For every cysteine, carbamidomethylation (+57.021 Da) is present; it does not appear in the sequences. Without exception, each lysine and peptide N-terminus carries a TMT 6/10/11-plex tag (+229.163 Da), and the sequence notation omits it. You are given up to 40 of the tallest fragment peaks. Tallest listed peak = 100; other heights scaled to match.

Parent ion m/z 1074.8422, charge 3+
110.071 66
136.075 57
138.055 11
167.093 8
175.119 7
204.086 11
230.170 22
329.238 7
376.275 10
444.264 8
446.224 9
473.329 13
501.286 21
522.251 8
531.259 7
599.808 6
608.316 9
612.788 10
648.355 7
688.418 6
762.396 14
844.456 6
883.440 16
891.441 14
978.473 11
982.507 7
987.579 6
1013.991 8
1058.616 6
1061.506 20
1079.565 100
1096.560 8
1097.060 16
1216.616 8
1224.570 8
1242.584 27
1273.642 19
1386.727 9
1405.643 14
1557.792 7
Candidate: VGDFNESTYYMEGNLGHPVFQTQFGR (confidence 0.99)
Chemical formula: C142[13C]4H209N36[15N]O44S; Error: -1.0 ppm; Bond coverage: 17 of 25; Source protein: Beta-ureidopropionase (Upb1, Q8VC97); Organism: Mus musculus; Measured neutral mass: 3221.505 Da; Stretches of unproven order: G2-D3, T8-Y9, M11-E12, G13-N14, F20-Q21, T22-G25
Peaks accounted for:
110.071 → Imm-H
136.075 → Imm-Y
175.119 → y1
230.170 → tag ion
329.238 → b1
501.286 → b3
599.808 → y10-18^2
608.316 → y5
648.355 → b4
762.396 → b5
883.440 → y7
891.441 → b6
978.473 → b7
982.507 → y8
1061.506 → b8-18
1079.565 → y9
1216.616 → y10
1224.570 → b9-18
1242.584 → b9
1273.642 → y11
1386.727 → y12
1405.643 → b10
1557.792 → y14

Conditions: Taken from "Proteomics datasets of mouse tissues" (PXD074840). Taxonomy: Mus musculus. Recorded for this sample: strain: C57BL/6N; sex: male and female mixed in TMT set. Digested with trypsin. MS instrument: Orbitrap Exploris 240 | fragmentation: HCD.